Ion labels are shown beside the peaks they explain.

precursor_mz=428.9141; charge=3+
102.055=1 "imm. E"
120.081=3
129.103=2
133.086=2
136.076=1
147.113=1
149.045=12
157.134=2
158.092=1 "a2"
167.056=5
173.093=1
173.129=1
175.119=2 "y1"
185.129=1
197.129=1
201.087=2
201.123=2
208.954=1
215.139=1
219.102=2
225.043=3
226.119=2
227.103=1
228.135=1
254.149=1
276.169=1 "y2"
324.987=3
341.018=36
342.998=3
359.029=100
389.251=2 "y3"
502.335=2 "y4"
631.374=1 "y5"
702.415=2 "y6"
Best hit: NAVQGIAELITR
Confidence in the match: probable
Elemental formula: C55H97N17O18
Monoisotopic mass: 1283.7197 Da
Mass error: +0.6 ppm
Matched intensity: 7%
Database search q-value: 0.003
Source protein: Cell division protein FtsZ (ftsZ, Q9KPH1)
Residues: 192-203
Species: Vibrio cholerae
Observed mass: 1283.720 Da
Order not shown by the fragments: N1-I6

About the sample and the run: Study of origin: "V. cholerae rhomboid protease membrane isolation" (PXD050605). Sample species: Vibrio cholerae O1 biovar El Tor str. N16961. Experimental condition: strain: N16961; material: membrane fraction; fraction: gel band 10. Protease used: trypsin. What were the spectra measured on? Orbitrap Fusion Lumos.